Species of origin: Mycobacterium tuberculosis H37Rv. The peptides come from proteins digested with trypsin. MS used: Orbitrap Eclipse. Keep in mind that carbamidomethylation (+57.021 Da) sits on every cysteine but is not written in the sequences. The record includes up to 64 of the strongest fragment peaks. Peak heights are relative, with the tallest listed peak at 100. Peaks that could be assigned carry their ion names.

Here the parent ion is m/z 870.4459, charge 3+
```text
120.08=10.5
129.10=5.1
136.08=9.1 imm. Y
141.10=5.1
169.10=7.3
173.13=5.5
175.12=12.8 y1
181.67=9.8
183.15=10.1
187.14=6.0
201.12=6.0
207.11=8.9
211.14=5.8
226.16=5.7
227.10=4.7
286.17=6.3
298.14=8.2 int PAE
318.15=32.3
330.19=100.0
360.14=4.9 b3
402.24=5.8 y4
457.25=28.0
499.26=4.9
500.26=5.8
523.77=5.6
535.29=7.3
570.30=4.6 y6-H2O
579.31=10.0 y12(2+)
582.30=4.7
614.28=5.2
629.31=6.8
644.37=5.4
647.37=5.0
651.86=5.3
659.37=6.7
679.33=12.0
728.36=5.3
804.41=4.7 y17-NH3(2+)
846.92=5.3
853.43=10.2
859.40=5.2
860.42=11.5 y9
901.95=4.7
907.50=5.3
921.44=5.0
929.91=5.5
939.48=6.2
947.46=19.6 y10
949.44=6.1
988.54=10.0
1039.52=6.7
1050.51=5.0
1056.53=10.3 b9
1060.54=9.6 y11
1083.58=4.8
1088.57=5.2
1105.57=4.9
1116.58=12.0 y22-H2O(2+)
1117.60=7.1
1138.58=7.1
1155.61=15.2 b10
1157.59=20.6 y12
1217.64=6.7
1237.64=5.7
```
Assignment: ETEVIYLHAVPAEPLSGSQGEGGLR
Est. probability: 90%
Precursor error: +1.0 ppm; Share of listed intensity explained: 26%; Bond coverage: 9 of 24; Neutral mass: 2608.316 Da